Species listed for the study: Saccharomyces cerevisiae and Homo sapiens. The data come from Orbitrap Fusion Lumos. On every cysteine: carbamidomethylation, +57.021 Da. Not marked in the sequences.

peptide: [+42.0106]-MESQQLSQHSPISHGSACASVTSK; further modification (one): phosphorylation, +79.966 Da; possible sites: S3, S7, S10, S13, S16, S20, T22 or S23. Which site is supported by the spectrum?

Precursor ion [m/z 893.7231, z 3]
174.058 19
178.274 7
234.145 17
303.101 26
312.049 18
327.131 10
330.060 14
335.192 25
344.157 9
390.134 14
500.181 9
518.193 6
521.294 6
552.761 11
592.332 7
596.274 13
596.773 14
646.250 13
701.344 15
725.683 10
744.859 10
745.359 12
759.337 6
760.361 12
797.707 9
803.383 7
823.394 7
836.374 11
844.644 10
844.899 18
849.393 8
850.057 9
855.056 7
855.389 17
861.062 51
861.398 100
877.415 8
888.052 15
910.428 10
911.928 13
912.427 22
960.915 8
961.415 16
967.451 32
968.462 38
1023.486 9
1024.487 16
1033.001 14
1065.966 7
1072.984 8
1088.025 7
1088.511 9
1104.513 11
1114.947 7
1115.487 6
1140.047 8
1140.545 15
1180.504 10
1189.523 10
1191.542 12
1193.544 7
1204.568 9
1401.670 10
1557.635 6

It sits on S7: [+42.0106]-MESQQLS[+79.9663]QHSPISHGSACASVTSK. The modification must be on S7, not on S10, to fit y15^2 at 744.859 and y17^2 at 877.415. S7 fits b3 at 390.134, b5 at 646.250 and y18^2 at 960.915; the alternative, S3, fails to. For y12^2 at 596.274, y14^2 at 701.344 and y12 at 1191.542, S7 gives a match and placement on S13 gives none.

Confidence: 85%
Runners-up: [+42.0106]-MESQQLSQHS[+79.9663]PISHGSACASVTSK (10%)
Fragment ions (first sequence): 861.398 prec-H3PO4^3+i; 861.062 prec-H3PO4^3; 968.462 y19-H3PO4^2; 967.451 y10; 303.101 b2; 335.192 y3; 912.427 y18-H3PO4^2+i; 174.058 b1; 234.145 y2; 961.415 y18^2+i; 1140.545 y22-H3PO4^2+i; 888.052 prec-NH3^3; 701.344 y14^2; 390.134 b3; 596.773 y12^2+i; 646.250 b5; 911.928 y18-H3PO4^2; 596.274 y12^2; 745.359 y15^2+i; 1191.542 y12; 1104.513 y11; 552.761 y11^2; 836.374 b15-H3PO4^2; 910.428 y9; 744.859 y15^2; 1180.504 b10-H3PO4; 1401.670 y14; 500.181 b4-H2O; 344.157 internal SQQ; 1204.568 y23-H3PO4^2; 960.915 y18^2; 1072.984 y20-NH3^2; 1140.047 y22-H3PO4^2; 877.415 y17^2; 1114.947 b20-NH3^2; 592.332 y6; 823.394 y8; 518.193 b4; 521.294 y5; 1557.635 b13-H2O; 759.337 b6